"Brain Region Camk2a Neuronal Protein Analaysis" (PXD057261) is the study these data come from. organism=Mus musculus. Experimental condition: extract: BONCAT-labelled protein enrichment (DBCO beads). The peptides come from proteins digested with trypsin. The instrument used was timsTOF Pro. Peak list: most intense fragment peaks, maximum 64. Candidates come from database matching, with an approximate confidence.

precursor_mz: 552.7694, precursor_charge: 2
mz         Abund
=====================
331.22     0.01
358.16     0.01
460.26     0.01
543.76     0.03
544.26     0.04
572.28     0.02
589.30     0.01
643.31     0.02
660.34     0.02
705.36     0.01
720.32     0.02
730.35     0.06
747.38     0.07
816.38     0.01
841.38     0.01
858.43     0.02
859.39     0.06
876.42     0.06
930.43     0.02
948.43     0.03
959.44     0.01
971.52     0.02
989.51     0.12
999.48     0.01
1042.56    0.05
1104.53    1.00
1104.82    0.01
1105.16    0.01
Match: DLESAEERR [99%]
Elemental formula: C43H73N15O19 | Calculated mass: 1103.5207 Da | Mass error: +3.2 ppm | Intensity explained: 88% | Cleavages seen: 8 of 8 | Source protein: 26S proteasome non-ATPase regulatory subunit 3 (Psmd3, P14685) | Residues: 500-508 | Precursor neutral mass: 1103.524 Da | Order not fixed by the main ion series: none
Interpreted peaks: 331.22 y2; 460.26 y3; 589.30 y4; 660.34 y5; 747.38 y6; 876.42 y7; 989.51 y8; 358.16 b3; 930.43 b8; 572.28 y4-NH3; 643.31 y5-NH3; 730.35 y6-NH3; 859.39 y7-NH3; 543.76 p-H2O++; 544.26 p-NH3++; 1104.53 p